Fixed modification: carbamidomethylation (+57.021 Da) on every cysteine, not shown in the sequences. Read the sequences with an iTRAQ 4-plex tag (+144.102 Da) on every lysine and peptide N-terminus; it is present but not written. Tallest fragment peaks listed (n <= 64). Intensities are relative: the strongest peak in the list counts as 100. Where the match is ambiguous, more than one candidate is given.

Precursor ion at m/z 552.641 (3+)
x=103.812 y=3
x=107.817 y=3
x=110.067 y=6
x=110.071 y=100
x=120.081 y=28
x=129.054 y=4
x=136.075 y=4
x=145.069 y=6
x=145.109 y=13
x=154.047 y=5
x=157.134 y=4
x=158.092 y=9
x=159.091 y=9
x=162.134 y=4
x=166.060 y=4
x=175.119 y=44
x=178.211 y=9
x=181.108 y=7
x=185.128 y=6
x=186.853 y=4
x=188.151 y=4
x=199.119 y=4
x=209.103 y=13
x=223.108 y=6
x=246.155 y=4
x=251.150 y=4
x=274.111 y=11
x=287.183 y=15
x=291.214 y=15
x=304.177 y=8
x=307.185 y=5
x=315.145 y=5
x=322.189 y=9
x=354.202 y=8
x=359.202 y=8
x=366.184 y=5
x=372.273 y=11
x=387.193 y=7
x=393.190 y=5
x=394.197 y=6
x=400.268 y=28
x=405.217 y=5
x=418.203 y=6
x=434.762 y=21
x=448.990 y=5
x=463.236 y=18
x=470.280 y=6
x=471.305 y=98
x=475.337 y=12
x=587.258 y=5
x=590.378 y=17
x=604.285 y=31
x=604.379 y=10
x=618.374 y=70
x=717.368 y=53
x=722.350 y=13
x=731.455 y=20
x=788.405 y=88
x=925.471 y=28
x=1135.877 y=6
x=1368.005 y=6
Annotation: 110.071 (immonium H), 120.081 (immonium F), 145.109 (tag ion), 157.134 (AI-CO internal), 158.092 (y1-NH3), 159.091 (immonium W), 175.119 (y1), 181.108 (HA-CO internal), 185.128 (AI internal), 188.151 (a1), 209.103 (HA internal), 251.150 (LH internal), 287.183 (b2), 315.145 (WQ internal), 322.189 (LHA internal), 372.273 (a3), 400.268 (b3), 418.203 (y3), 434.762 (b7++), 463.236 (y7++), 470.280 (b8++), 471.305 (b4), 587.258 (y4-NH3), 590.378 (a5), 604.285 (y4), 618.374 (b5), 717.368 (y5), 731.455 (b6), 788.405 (y6), 925.471 (y7)
Top candidate: AAIAFLHALWQDR 0.99
Mods: only the fixed ones
Molecular formula: C75[13C]3H118N21[15N]O18
Calculated mass: 1654.9065 Da
Explained intensity: 80%
Cleavages seen: 10 of 12
From protein: Nucleoporin NUP188 (Nup188, Q6ZQH8)
Residues: 983-995
Taxon: Mus musculus
Neutral mass: 1654.901 Da
Stretches of unproven order: A1-A2, Q11-D12

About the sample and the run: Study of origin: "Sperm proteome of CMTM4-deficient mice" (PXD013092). Sample organism: Mus musculus. Proteins were subjected to digestion with trypsin. Spectra were acquired on Q Exactive.